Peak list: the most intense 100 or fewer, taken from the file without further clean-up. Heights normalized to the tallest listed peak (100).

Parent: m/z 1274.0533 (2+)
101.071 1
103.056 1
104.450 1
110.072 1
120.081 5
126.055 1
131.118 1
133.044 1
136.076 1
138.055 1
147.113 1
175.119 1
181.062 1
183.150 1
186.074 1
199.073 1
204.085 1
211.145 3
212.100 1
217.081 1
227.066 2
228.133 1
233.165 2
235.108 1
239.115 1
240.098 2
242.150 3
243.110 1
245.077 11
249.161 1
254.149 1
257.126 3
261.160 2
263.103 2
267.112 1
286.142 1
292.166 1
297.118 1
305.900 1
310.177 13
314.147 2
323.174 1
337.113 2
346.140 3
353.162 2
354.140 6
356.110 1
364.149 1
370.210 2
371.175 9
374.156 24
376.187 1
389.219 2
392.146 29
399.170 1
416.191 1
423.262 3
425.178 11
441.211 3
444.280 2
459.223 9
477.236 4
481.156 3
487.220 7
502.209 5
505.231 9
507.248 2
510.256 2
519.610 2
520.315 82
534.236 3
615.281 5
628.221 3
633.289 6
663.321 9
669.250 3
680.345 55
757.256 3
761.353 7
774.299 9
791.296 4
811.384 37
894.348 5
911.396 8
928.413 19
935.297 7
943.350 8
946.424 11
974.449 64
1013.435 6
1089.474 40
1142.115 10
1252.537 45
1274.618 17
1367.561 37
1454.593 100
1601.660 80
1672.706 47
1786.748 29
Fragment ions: 147.113 -> y1; 310.177 -> y2; 423.262 -> y3; 520.315 -> y4; 680.345 -> y5; 811.384 -> y6; 974.449 -> y7; 1089.474 -> y8; 1252.537 -> y9; 1367.561 -> y10; 1454.593 -> y11; 1601.660 -> y12; 1672.706 -> y13; 1786.748 -> y14; 245.077 -> b2; 392.146 -> b3; 505.231 -> b4; 633.289 -> b5; 761.353 -> b6; 946.424 -> b8; 292.166 -> y2-H2O; 663.321 -> y5-NH3; 227.066 -> b2-H2O; 487.220 -> b4-H2O; 615.281 -> b5-H2O; 928.413 -> b8-H2O; 217.081 -> a2; 364.149 -> a3; 477.236 -> a4; 183.150 -> PL-CO internal; 211.145 -> PL internal; 233.165 -> FL-CO internal; 235.108 -> FS internal; 242.150 -> LQ internal; 243.110 -> QN internal; 257.126 -> QQ internal; 261.160 -> FL internal; 263.103 -> DF internal; 314.147 -> QNA internal; 370.210 -> LQQ internal; 371.175 -> C[+57.0215]PL internal; 376.187 -> DFL internal; 389.219 -> FLQ internal; 481.156 -> SDYD internal; 534.236 -> C[+57.0215]PLY internal; 101.071 -> imm. Q; 120.081 -> imm. F; 133.044 -> imm. C(cam); 136.076 -> imm. Y
Match: EDFLQQNAFSDYDYMC[+57.0215]PLYK
ID confidence: very high, 99%
Other possibilities: none in contention
Chemical formula: C115H159N25O37S2 | Precursor mass error: +5.9 ppm | Intensity explained: 82% | Protein match: H(+)-transporting two-sector ATPase (BN1205_077490, B6KAW0) | Residues: 516-535 | Protein's organism: Toxoplasma gondii | Order taken from the database: E1-D2

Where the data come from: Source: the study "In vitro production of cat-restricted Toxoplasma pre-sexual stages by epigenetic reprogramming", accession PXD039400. Organisms in this study: Homo sapiens and Toxoplasma gondii RH. Conditions of this sample: strain: RH AP2XII-1 mAID / AP2XI-2 mAID; material: infected human foreskin fibroblast cells; genotype: AP2XII-1 and AP2XI-2 conditional double knockdown (auxin-inducible degron); treatment: indole-3-acetic acid (AP2 depletion); time: 48 h; medium: DMEM with 10% fetal bovine serum. Proteolysis was carried out with trypsin. Spectrometer: Q Exactive HF.